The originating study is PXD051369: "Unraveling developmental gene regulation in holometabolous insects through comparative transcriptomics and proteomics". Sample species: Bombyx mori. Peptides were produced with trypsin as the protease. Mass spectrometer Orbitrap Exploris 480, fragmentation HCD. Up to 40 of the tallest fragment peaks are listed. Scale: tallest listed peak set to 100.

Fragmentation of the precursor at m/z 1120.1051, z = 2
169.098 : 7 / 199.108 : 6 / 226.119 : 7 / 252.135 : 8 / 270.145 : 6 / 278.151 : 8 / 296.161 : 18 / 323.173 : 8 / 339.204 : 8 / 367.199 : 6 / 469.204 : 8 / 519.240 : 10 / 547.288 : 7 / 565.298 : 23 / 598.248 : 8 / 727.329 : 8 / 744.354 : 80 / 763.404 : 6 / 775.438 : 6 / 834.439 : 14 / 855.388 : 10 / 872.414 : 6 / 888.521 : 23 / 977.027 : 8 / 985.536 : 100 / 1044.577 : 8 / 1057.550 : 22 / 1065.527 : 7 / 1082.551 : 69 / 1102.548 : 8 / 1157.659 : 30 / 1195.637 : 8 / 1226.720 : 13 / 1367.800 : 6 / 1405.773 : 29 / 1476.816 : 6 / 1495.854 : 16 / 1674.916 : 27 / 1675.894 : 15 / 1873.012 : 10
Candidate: APTPPTPTAPIIPIQPQNEEK
Confidence in the match: 0.98
Molecular formula: C101H163N25O32 | Calculated mass: 2238.1896 Da | Error: +2.7 ppm | Share of listed intensity explained: 86% | Cleavages seen: 11 of 20 | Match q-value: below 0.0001 | Order not shown by the fragments: A1-P2, P5-T6, P7-T8, P10-I11, P13-I14, P16-Q17, N18-K21
Ions assigned: 519.240 [y4], 744.354 [y6 +PQ], 872.414 [y7 +Q], 1082.551 [y9 +PI], 1195.637 [y10 +I], 1405.773 [y12 +PI], 1476.816 [y13 +A], 1674.916 [y15 +PT], 1873.012 [y17 +PT], 985.536 [y18 2+ +P], 169.098 [b2 +AP], 270.145 [b3 +T], 367.199 [b4 +P], 565.298 [b6 +PT], 763.404 [b8 +PT], 834.439 [b9 +A], 1044.577 [b11 +PI], 1157.659 [b12 +I], 1367.800 [b14 +PI], 1495.854 [b15 +Q], 727.329 [y6-NH3], 855.388 [y7-NH3], 1065.527 [y9-NH3], 977.027 [y18-NH3 2+], 252.135 [b3-H2O], 547.288 [b6-H2O], 339.204 [a4], 199.108 [int. PT], 226.119 [int. QP], 278.151 [int. PTP-H2O], 296.161 [int. PTP], 469.204 [int. PQNE], 598.248 [int. PQNEE]